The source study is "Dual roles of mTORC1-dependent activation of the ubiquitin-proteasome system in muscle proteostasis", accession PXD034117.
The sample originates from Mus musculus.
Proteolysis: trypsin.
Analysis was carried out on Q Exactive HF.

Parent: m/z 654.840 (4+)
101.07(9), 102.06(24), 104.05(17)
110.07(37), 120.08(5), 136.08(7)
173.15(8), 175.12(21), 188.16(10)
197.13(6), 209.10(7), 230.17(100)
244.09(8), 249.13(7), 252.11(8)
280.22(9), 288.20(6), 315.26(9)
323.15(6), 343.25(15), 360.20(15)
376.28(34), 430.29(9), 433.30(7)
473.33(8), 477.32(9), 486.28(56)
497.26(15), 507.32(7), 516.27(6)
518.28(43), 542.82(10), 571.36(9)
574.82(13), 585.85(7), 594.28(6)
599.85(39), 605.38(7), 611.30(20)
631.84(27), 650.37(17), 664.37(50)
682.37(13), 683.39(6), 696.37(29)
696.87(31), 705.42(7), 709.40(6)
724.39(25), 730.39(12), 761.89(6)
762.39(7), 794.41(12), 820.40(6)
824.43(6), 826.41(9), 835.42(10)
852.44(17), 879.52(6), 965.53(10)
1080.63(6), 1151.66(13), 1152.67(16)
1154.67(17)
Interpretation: (+229.16)-K(+229.16)M(+15.99)EGDLNEMEIQLNHANR
Estimated confidence: 0.99
Molecular formula: C103[13C]8H184N30[15N]2O36S2
Calculated monoisotopic mass: 2615.3202 Da
Intensity explained: 50%
Measured neutral mass: 2615.331 Da
Residues the ladder does not order: K1-D5, A16-N17
Peak assignments:
101.07(9) = immonium Q, 102.06(24) = immonium E, 104.05(17) = immonium M
110.07(37) = immonium H, 120.08(5) = ?, 136.08(7) = ?
173.15(8) = ?, 175.12(21) = y1, 188.16(10) = ?
197.13(6) = ?, 209.10(7) = ?, 230.17(100) = whole tag
244.09(8) = ?, 249.13(7) = y4²⁺, 252.11(8) = ?
280.22(9) = ?, 288.20(6) = ?, 315.26(9) = ?
323.15(6) = int NHA, 343.25(15) = ?, 360.20(15) = y3
376.28(34) = ?, 430.29(9) = ?, 433.30(7) = ?
473.33(8) = ?, 477.32(9) = ?, 486.28(56) = ?
497.26(15) = y4, 507.32(7) = ?, 516.27(6) = ?
518.28(43) = b5²⁺, 542.82(10) = ?, 571.36(9) = ?
574.82(13) = b6²⁺, 585.85(7) = ?, 594.28(6) = y5-NH3
599.85(39) = ?, 605.38(7) = ?, 611.30(20) = y5
631.84(27) = b7²⁺, 650.37(17) = ?, 664.37(50) = ?
682.37(13) = ?, 683.39(6) = ?, 696.37(29) = b8²⁺
696.87(31) = b8²⁺ 13C, 705.42(7) = ?, 709.40(6) = ?
724.39(25) = y6, 730.39(12) = ?, 761.89(6) = b9²⁺
762.39(7) = b9²⁺ 13C, 794.41(12) = ?, 820.40(6) = ?
824.43(6) = ?, 826.41(9) = b10²⁺, 835.42(10) = y7-NH3
852.44(17) = y7, 879.52(6) = ?, 965.53(10) = y8
1080.63(6) = ?, 1151.66(13) = ?, 1152.67(16) = ?
1154.67(17) = ?